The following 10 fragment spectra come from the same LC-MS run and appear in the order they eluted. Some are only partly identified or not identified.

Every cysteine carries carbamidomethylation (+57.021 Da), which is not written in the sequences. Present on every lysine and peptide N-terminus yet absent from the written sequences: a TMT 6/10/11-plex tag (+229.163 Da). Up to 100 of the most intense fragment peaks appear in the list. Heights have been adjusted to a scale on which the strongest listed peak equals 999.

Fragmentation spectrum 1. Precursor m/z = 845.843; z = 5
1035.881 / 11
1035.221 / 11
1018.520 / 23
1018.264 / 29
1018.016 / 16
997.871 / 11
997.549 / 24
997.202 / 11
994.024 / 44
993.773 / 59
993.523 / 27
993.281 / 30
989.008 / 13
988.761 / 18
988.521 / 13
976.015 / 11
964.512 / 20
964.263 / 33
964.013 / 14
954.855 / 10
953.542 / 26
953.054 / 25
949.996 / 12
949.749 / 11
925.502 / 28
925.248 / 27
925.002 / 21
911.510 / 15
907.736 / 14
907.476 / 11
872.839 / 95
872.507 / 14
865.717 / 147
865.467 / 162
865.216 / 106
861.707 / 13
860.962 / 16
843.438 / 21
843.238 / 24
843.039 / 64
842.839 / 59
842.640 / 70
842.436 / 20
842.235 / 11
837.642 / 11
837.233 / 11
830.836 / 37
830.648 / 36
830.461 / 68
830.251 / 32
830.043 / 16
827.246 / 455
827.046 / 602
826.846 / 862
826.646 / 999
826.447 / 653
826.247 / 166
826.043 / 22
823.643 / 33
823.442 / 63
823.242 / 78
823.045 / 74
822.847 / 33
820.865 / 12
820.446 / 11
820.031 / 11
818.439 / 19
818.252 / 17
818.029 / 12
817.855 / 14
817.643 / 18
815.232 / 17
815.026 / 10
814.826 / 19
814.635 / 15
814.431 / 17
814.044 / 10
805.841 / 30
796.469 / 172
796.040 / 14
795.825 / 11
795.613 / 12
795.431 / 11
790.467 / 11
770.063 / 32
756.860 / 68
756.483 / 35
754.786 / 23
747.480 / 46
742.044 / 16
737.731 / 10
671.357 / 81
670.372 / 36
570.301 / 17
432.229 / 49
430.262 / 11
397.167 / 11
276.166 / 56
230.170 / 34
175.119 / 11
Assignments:
ion	m/z
y1 +R	175.119
y2 +T	276.166
y5^2 +KPE	430.262
y9^2	790.467
y12^2 +PVE	953.054
y13^3 +K	754.786
y17^3	872.839
b1 +S(ph)	397.167
b5-H3PO4	671.357
b9-H3PO4^2	570.301
p-H3PO4^5	826.247
p-H2O^5	842.235
p-NH3^5	842.436
cleaved tag	230.170
p-H3PO4^5 iso1	826.447
p-H3PO4^5 iso2	826.646
p-H3PO4^5 iso3	826.846
p-NH3^5 iso1	842.640
p-NH3^5 iso2	842.839
p-NH3^5 iso3	843.039
Assignment: S(ph)N(deam)AVSPTRNEENGAPEKPVEKPHEKPETR
Chance of being right: 0.15
Runners-up: S(ph)NAVSPTRNEEN(deam)GAPEKPVEKPHEKPETR, probability 0.10; S(ph)NAVSPTRN(deam)EENGAPEKPVEKPHEKPETR, probability 0.10

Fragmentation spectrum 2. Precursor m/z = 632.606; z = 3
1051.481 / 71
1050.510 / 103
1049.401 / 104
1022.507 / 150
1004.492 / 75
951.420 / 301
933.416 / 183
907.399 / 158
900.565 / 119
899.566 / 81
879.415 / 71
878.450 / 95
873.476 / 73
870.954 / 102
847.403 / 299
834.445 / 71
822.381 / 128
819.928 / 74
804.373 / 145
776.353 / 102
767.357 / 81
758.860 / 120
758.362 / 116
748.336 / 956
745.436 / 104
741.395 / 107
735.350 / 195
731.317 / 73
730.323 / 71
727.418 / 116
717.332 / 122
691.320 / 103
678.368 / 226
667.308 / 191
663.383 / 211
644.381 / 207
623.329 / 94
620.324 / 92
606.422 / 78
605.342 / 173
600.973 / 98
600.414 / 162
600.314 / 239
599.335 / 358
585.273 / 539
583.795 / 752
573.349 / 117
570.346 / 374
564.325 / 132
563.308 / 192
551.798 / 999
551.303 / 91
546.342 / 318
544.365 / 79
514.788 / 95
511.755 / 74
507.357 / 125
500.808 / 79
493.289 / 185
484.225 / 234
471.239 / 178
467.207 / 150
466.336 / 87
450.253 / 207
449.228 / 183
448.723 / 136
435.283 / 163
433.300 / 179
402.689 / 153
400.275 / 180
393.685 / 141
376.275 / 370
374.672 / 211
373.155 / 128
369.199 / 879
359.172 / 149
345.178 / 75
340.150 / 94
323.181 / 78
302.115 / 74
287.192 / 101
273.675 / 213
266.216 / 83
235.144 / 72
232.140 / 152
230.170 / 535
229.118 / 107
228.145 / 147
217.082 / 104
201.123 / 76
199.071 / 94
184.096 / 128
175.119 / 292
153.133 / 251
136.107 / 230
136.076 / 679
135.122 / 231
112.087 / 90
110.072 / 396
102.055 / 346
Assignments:
ion	m/z
y1 +R	175.119
y2 +G	232.140
y3 +H	369.199
y4 +D	484.225
y5 +T	585.273
y6 +Y	748.336
y6^2	374.672
y7 +V	847.403
b1 +G	287.192
b2 +Y	450.253
b3 +T	551.303
b7	1049.401
y6-H2O	730.323
y6-NH3	731.317
b4-H3PO4	620.324
b5-H3PO4	735.350
b6-H3PO4	822.381
b7-H3PO4	951.420
imm(E)	102.055
imm(H)	110.072
imm(R-NH3)	112.087
imm(Y)	136.076
cleaved tag	230.170
Assignment: GYTS(ph)DSEVYTDHGR
Chance of being right: 0.70
Runners-up: GYTSDS(ph)EVYTDHGR, probability 0.25
The fragments leave the site open.

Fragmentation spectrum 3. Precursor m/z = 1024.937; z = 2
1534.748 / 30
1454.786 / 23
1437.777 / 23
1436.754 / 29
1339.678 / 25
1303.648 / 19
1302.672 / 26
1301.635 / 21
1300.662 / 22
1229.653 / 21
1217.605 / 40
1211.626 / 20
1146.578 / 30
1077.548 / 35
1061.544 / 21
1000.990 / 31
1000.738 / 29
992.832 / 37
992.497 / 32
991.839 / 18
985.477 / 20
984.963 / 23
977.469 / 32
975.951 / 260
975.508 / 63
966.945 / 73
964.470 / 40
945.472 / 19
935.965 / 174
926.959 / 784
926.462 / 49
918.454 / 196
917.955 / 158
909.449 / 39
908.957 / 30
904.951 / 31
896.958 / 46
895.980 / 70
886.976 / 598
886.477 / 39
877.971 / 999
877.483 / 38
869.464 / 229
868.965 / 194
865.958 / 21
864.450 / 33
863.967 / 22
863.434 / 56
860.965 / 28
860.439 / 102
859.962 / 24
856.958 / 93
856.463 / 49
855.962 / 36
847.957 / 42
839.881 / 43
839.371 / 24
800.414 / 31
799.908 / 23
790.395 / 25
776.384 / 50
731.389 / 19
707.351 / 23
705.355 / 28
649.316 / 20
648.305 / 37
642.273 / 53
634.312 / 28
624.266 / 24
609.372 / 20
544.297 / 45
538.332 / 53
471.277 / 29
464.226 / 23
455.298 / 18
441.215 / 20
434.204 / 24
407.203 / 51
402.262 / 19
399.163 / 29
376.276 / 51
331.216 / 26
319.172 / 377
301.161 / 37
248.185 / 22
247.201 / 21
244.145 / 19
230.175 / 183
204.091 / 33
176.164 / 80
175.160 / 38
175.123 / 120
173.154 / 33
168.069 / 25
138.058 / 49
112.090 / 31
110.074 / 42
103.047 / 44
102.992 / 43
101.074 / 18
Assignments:
ion	m/z
y3 +GSR	319.172
y4 +D	434.204
y6 +SI	634.312
y7 +A	705.355
y8 +A	776.384
y9 +S	863.434
y10 +T	964.470
y11 +L	1077.548
y2-H2O	244.145
y3-H2O	301.161
y12-H3PO4	1146.578
y13-H3PO4	1217.605
b2-H3PO4	455.298
b4-H3PO4	707.351
p-H3PO4^2	975.951
Assignment: S(ph)RT(ph)AS(ph)LTSAASIDGSR
Chance of being right: 0.85

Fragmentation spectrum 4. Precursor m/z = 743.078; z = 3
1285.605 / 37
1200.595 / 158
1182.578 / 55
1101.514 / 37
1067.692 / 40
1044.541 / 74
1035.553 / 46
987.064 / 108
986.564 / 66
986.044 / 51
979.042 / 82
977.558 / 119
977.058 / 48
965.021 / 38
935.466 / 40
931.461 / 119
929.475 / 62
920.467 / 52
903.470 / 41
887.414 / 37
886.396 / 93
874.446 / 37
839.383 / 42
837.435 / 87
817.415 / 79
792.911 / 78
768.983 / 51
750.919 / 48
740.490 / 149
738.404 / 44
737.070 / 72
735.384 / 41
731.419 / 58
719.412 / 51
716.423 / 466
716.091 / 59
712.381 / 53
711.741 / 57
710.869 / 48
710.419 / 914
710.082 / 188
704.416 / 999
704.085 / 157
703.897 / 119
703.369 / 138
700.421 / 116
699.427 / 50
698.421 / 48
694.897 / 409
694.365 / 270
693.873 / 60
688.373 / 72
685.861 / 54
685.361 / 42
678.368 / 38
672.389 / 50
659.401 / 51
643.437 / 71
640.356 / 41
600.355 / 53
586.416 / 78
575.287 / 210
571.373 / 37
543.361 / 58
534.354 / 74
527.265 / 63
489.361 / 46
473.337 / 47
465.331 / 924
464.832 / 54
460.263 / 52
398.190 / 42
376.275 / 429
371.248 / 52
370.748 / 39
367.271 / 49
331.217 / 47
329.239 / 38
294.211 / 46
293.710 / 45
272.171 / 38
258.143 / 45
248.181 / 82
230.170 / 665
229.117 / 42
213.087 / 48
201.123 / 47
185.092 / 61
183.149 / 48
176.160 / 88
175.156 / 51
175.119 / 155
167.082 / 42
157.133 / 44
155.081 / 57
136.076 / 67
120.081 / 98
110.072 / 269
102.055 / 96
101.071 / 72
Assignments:
ion	m/z
y1 +K	376.275
y2^2 +K	367.271
y4^2 +PV	465.331
b1 +T	331.217
b2 +E	460.263
b3 +D	575.287
b4 +I	688.373
b5 +E	817.415
b6 +G	874.446
b7 +G	931.461
b8 +I	1044.541
y6-H3PO4^2	543.361
b10-H3PO4	1200.595
p-H3PO4^3	710.419
p-H2O^3	737.070
GIS internal	258.143
imm(E)	102.055
cleaved tag	230.170
Assignment: TEDIEGGISS(ph)PVKK
Chance of being right: 0.80
Runners-up: TEDIEGGIS(ph)SPVKK, probability 0.20
The fragments leave the site open.

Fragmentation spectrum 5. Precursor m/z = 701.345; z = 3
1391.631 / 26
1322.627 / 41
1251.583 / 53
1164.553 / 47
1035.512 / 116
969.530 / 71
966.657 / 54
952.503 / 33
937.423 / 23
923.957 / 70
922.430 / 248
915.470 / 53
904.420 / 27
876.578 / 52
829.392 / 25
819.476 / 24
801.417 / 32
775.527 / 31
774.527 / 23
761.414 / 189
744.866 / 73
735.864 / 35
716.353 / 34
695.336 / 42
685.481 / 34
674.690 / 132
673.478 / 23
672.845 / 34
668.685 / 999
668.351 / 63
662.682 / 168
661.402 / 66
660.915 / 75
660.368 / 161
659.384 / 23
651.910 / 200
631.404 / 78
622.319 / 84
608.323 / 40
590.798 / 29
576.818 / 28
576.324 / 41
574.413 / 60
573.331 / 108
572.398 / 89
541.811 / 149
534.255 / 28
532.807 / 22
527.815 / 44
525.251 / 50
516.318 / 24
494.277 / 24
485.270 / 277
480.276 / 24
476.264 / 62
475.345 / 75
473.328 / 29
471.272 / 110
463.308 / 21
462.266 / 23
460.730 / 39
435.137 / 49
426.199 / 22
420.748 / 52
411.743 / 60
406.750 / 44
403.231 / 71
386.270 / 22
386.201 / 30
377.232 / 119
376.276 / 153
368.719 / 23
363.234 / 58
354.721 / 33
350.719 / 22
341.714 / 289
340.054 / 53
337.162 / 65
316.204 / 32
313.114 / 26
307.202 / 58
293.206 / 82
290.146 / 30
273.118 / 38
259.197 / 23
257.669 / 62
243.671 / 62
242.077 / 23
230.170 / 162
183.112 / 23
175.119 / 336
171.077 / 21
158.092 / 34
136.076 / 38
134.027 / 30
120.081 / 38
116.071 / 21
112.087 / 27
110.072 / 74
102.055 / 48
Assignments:
ion	m/z
y1 +R	175.119
y2 +D	290.146
y3 +L	403.231
y4 +I	516.318
y5 +G	573.331
y6 +S	660.368
y7 +T	761.414
b1 +R	386.270
b2^2 +Q	257.669
b3^2 +V	307.202
b7^2	534.255
b8^2 +L	590.798
y1-NH3	158.092
y2-NH3	273.118
y3-NH3	386.201
y8-NH3	904.420
b4-H3PO4^2	341.714
b5-H3PO4^2	377.232
b6-H3PO4^2	420.748
b6-H2O^2	460.730
b7-H3PO4	969.530
b7-H3PO4^2	485.270
b7-H2O^2	525.251
b8-H3PO4^2	541.811
b9-H2O	1322.627
p-H3PO4^3	668.351
p-NH3^3	695.336
imm(E)	102.055
imm(R-NH3)	112.087
cleaved tag	230.170
p-H3PO4^3 iso1	668.685
Assignment: RQVS(ph)ASELCTSGILDR at M+1
Chance of being right: 0.95

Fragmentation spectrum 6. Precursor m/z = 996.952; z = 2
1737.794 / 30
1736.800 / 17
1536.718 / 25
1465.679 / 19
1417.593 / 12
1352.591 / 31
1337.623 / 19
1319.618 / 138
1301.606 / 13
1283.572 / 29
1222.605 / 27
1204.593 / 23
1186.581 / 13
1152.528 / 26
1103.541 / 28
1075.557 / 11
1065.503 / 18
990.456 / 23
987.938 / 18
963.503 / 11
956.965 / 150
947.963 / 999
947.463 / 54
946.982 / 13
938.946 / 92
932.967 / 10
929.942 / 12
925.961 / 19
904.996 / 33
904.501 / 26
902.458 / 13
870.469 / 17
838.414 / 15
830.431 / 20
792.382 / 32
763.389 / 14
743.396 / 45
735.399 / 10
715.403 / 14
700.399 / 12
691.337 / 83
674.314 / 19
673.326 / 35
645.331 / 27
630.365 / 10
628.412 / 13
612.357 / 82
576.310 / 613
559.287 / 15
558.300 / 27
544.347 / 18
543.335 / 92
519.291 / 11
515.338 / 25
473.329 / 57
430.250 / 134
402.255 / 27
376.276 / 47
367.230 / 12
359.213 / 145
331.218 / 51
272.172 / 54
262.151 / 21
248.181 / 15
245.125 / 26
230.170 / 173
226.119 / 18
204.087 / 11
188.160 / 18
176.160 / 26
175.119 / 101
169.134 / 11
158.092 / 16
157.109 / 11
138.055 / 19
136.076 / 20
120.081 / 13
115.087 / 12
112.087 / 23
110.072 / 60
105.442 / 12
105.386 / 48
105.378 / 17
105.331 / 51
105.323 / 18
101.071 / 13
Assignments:
ion	m/z
y1 +R	175.119
y2 +S	262.151
y5 +SGI	519.291
y6 +G	576.310
y7 +N(deam)	691.337
y8 +T	792.382
y10 +CI	1065.503
b1 +E	359.213
b2 +A	430.250
b3 +I	543.335
b4 +S	630.365
b10	1417.593
y1-H2O	157.109
y1-NH3	158.092
y2-NH3	245.125
y6-H2O	558.300
y6-NH3	559.287
y7-H2O	673.326
y7-NH3	674.314
y13-H3PO4	1352.591
y14-H3PO4	1465.679
y15-H3PO4	1536.718
b4-H2O	612.357
b5-H2O	743.396
b6-H3PO4	830.431
b7-H3PO4	990.456
b8-H3PO4	1103.541
b9-H3PO4	1204.593
b10-H3PO4	1319.618
a1	331.218
a2	402.255
a3	515.338
p-H3PO4^2	947.963
p-H2O^2	987.938
imm(R-NH3)	112.087
cleaved tag	230.170
Assignment: EAISMS(ph)CITN(deam)GSGISR
Chance of being right: 0.90

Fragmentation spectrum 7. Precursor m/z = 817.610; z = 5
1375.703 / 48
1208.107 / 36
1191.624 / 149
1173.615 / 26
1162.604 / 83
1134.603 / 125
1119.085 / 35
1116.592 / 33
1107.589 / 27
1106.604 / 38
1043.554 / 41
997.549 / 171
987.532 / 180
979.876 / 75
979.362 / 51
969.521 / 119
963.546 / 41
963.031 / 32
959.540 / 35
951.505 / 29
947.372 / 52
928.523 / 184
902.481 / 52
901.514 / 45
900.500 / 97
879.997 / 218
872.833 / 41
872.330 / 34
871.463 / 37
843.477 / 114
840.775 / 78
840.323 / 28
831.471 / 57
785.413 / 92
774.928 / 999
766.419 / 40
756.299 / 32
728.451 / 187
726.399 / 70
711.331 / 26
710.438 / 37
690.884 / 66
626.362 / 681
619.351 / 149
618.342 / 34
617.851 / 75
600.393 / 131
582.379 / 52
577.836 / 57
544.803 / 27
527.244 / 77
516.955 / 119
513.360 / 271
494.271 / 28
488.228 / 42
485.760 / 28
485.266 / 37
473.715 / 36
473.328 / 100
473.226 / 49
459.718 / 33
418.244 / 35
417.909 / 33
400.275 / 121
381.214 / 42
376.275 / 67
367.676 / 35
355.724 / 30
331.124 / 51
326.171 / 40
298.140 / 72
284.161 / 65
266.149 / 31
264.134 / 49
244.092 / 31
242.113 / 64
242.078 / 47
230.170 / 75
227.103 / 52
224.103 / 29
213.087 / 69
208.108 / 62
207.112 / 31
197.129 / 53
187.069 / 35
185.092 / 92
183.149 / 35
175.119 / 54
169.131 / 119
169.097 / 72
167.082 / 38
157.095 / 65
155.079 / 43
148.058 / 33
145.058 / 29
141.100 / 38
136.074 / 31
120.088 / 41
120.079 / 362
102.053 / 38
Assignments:
ion	m/z
y1 +R	175.119
y11^2	577.836
y12^2 +P	626.362
y12^3	417.909
y13^2 +E	690.884
y14^2 +A	726.399
y15^2 +P	774.928
y15^3	516.955
y16^2 +L	831.471
y17^2 +P	879.997
y18^2 +P	928.523
y18^3	619.351
b2 +GL	400.275
b3 +L	513.360
b4 +S	600.393
b5 +Q	728.451
b6 +N(deam)	843.477
b7 +G	900.500
y12-NH3^2	617.851
y15-NH3^2	766.419
y19-H2O^2	963.031
y24-H2O^2	1208.107
b4-H2O	582.379
b5-H2O	710.438
b8-H3PO4	969.521
PS-H2O internal	167.082
PA internal	169.097
PS internal	185.092
PV internal	197.129
GPS-H2O internal	224.103
EP internal	227.103
GPS internal	242.113
QN(deam) internal	244.092
SPV-H2O internal	266.149
SPV internal	284.161
PAE internal	298.140
SQN(deam) internal	331.124
PSPV internal	381.214
PVSGGE internal	527.244
imm(E)	102.053
imm(F)	120.079
cleaved tag	230.170
y12^3 iso1	418.244
Assignment: GLLSQN(deam)GS(ph)FGPSPVSGGECSPPLPAEPPGRPLSATLSR
Chance of being right: 0.90

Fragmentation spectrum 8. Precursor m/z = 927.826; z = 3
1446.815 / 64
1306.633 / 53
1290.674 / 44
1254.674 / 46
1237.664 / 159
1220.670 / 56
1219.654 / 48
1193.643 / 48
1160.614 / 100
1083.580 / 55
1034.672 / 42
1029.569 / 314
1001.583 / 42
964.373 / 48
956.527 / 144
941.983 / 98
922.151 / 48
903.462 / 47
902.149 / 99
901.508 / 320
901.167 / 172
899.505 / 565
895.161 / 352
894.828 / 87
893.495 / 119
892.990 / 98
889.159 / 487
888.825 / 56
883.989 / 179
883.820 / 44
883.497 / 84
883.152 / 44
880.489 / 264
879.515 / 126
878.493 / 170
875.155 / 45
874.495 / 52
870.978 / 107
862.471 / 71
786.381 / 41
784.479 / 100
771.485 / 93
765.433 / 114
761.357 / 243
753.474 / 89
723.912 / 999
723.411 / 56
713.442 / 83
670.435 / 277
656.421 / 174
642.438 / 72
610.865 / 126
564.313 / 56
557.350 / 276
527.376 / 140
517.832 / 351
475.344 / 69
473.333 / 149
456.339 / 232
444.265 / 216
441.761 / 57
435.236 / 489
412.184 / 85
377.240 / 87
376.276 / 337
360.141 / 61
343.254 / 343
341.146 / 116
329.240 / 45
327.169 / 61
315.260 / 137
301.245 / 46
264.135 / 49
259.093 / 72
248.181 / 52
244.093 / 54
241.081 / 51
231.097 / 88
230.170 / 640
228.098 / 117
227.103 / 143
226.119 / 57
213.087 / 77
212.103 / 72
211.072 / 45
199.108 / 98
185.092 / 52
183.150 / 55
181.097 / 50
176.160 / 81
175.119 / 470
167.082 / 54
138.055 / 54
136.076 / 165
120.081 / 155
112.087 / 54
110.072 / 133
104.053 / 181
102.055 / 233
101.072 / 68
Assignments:
ion	m/z
y1 +R	175.119
y4 +FLE	564.313
y6^2 +KI	517.832
y8^2 +AD	610.865
y10 +PE	1446.815
y10^2	723.912
y14^2	941.983
b1 +I	343.254
b2 +I	456.339
b3 +A	527.376
b4 +E	656.421
b5 +G	713.442
b6 +A	784.479
b7 +N(deam)	899.505
b8 +G	956.527
y11-H2O^2	765.433
y14-H3PO4^2	892.990
b11-H3PO4	1237.664
a1	315.260
p-H3PO4^3	895.161
p-NH3^3	922.151
GAN(deam) internal	244.093
AN(deam)GP internal	341.146
imm(E)	102.055
imm(R-NH3)	112.087
imm(F)	120.081
cleaved tag	230.170
y14-H3PO4^2 iso1	893.495
Assignment: IIAEGAN(deam)GPT(ph)TPEADKIFLER
Chance of being right: 0.90

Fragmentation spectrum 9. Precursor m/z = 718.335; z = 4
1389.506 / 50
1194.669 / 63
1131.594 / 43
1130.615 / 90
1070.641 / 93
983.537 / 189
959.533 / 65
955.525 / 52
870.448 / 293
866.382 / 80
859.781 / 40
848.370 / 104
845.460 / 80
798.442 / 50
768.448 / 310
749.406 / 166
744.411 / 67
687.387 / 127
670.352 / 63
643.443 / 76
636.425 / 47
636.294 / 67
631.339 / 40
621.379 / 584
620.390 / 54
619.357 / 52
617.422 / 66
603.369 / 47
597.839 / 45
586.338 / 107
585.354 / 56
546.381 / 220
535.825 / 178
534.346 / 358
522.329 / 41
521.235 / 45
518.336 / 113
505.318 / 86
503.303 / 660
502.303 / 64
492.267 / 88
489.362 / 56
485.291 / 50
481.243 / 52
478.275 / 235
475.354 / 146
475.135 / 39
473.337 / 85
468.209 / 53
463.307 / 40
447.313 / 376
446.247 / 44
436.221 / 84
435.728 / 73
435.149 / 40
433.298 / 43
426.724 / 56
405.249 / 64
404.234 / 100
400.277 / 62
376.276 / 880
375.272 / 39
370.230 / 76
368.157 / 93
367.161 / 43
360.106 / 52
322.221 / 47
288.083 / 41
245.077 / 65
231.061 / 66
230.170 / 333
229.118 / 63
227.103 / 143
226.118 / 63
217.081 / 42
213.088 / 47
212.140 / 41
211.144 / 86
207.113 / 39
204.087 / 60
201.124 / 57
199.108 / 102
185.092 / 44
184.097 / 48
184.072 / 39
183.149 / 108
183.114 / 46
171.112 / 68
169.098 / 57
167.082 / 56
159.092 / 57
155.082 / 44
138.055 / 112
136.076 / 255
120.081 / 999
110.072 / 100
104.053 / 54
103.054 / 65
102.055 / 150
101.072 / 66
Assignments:
ion	m/z
y1 +K	376.276
y2 +A	447.313
y3 +S	534.346
y4 +S	621.379
y5 +F	768.448
b2 +SS	404.234
b3 +V	503.303
b5 +PS	687.387
b6 +G	744.411
y4-H2O	603.369
b3-H2O	485.291
b8-H3PO4	870.448
b9-H3PO4	983.537
b10-H3PO4	1130.615
PS-H2O internal	167.082
PS internal	185.092
DL-CO internal	201.124
DE-CO internal	217.081
DL internal	229.118
DD internal	231.061
DE internal	245.077
GDD internal	288.083
DDE internal	360.106
FGDD internal	435.149
DDED internal	475.135
imm(E)	102.055
imm(F)	120.081
cleaved tag	230.170
Assignment: SSVPSGGS(ph)LFGDDEDDDLFSSAK
Chance of being right: 0.99

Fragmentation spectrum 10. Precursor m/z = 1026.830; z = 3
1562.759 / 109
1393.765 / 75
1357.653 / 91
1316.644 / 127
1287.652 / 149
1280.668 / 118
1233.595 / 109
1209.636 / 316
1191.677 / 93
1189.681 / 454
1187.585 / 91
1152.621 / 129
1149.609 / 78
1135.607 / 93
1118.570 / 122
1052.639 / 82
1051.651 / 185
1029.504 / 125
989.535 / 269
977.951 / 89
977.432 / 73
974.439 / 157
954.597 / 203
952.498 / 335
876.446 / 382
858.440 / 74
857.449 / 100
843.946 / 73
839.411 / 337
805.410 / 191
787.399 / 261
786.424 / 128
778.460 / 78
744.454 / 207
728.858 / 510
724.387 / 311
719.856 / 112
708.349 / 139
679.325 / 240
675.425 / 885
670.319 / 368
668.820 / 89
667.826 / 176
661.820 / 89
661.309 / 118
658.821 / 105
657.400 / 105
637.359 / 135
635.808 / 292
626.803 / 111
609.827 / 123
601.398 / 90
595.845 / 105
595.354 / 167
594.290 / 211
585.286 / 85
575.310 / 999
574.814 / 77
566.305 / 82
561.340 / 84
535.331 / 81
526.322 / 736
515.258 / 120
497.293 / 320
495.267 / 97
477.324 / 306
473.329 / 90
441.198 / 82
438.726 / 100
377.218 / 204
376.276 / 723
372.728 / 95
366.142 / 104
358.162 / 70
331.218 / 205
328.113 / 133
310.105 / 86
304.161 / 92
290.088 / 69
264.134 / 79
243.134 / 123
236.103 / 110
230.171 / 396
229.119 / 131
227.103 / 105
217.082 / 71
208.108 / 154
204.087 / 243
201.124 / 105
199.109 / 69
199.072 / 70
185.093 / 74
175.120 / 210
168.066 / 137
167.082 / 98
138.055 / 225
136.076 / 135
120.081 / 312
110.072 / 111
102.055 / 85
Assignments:
ion	m/z
y1 +K	376.276
y2 +T	477.324
y4 +PT	675.425
y8	1149.609
y8^2	575.310
b1 +T	331.218
b5	805.410
b6 +A	876.446
b7 +L	989.535
b8 +E	1118.570
b9 +D	1233.595
b12 +TVE	1562.759
y3-NH3	561.340
y5-H3PO4	744.454
y5-H3PO4^2	372.728
y8-H3PO4^2	526.322
y8-H2O^2	566.305
y9-H3PO4^2	609.827
b3-H3PO4	497.293
b5-H2O	787.399
b6-H3PO4	778.460
b6-H2O	858.440
b10-H2O	1316.644
DT-H2O internal	199.072
PT internal	199.109
TV internal	201.124
DT internal	217.082
VE internal	229.119
LE internal	243.134
LED internal	358.162
imm(E)	102.055
cleaved tag	230.171
Assignment: TPS(ph)PLALEDTVELSS(ph)PPLS(ph)PTTK
Chance of being right: 0.70
Runners-up: TPS(ph)PLALEDTVELS(ph)SPPLS(ph)PTTK, probability 0.15; TPS(ph)PLALEDT(ph)VELSSPPLS(ph)PTTK, probability 0.10
The fragments leave the site open.

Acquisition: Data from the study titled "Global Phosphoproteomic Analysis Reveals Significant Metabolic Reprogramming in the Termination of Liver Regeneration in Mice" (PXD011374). Taxon: Mus musculus. The study maps protein phosphorylation in mouse liver at day 5 after partial hepatectomy, the termination phase of liver regeneration. It compares this with control liver. Samples were TMT-labelled and pooled, fractionated by high-pH reverse-phase chromatography, and phosphopeptides were enriched before LC-MS/MS. The peptides result from digestion with trypsin. The mass spectrometer used was Q Exactive Plus, with HCD as the fragmentation method.